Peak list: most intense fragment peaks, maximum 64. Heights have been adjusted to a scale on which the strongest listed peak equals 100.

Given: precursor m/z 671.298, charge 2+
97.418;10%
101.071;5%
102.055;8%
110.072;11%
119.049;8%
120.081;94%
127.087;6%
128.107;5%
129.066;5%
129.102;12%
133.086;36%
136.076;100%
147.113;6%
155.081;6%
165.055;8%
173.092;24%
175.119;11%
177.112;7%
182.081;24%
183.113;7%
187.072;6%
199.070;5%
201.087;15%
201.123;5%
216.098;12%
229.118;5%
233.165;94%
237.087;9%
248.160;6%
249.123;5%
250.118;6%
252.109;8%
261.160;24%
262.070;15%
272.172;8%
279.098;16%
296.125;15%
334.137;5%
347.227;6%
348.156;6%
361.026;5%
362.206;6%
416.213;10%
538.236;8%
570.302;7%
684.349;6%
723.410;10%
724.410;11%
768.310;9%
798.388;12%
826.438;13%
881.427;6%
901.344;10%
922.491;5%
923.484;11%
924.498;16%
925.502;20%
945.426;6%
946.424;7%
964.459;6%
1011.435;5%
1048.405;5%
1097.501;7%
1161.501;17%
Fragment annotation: y1 182.081, y2 296.125, b2 261.160, b3 362.206, b5 570.302, b6 684.349, b7 798.388, b8 945.426, y2-NH3 279.098, b8-CH4SO 881.427, a2 233.165, internal TA-H2O 155.081, internal TA 173.092, internal TN 216.098, internal FT 249.123, internal HN 252.109, H immonium 110.072, F immonium 120.081, Y immonium 136.076
Suggested sequence: LFTAHNNM[Oxidation]TNY (99%)
PTMs: oxidation on M8 | Termini: one end was not made by the enzyme | Order taken from the database: L1-F2, A4-H5

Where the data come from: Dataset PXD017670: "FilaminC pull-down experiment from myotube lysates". The study's record names Homo sapiens and Mus musculus. Sample conditions: strain: C2 myotubes; material: myotube lysate pull-down eluate (gel band). Protease used: trypsin. Data were collected on Q Exactive. Peaks come from MaxQuant's processed lists, in which most multiply charged fragments are given as 1+.